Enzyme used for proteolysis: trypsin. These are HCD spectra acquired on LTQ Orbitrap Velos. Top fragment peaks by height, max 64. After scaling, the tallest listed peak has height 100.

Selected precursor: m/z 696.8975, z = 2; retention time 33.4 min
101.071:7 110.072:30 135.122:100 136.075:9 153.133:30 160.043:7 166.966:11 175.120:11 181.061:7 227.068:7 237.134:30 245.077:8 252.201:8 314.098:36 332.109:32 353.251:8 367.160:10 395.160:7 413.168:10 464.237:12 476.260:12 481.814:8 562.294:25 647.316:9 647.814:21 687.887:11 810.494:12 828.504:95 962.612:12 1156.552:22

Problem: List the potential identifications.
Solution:
#1 EDSVK(+6)PGAHLTVK(+6) 0.99

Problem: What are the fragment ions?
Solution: {"153.133": "y1", "252.201": "y2", "353.251": "y3", "828.504": "y8", "962.612": "y9", "481.814": "y9++", "245.077": "b2", "332.109": "b3", "464.237": "b9++", "135.122": "y1-H2O", "810.494": "y8-H2O", "227.068": "b2-H2O", "314.098": "b3-H2O", "413.168": "b4-H2O", "562.294": "b11-H2O++", "687.887": "prec-H2O++", "476.260": "int(PGAHL)", "110.072": "imm H"}

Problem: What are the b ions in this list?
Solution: b2, b3 and b9.

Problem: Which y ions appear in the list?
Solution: y1, y2, y3, y8 and y9.

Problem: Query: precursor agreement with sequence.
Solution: The m/z should be 696.8978 in theory, so the error is -0.5 ppm.